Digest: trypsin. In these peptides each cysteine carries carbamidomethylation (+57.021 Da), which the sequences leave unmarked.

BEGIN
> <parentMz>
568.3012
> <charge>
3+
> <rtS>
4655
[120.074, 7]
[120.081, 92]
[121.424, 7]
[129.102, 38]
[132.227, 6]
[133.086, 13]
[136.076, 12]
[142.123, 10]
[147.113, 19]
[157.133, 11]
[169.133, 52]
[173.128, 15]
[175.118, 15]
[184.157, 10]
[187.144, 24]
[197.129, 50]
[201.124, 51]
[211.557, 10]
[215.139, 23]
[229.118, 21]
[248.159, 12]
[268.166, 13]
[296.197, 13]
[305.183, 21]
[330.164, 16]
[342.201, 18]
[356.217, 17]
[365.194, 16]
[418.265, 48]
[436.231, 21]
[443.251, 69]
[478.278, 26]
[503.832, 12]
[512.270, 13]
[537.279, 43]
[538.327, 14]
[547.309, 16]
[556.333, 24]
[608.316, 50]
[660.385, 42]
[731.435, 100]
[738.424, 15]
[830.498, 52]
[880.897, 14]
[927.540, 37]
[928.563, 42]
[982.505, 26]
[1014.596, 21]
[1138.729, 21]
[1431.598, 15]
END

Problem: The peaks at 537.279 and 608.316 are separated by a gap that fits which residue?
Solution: Spacing 71.037 -> alanine (A), residue mass 71.037.

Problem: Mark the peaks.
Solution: y1 +R (175.12) | y4 +GFG (436.23) | y5 +T (537.28) | y6 +A (608.32) | b3 +NIH (365.19) | b4 +I (478.28) | b6 +IF (738.42) | b8 +DE (982.51) | imm F (120.08)

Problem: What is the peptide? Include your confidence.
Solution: NIHIIFDEIATGFGR, 99%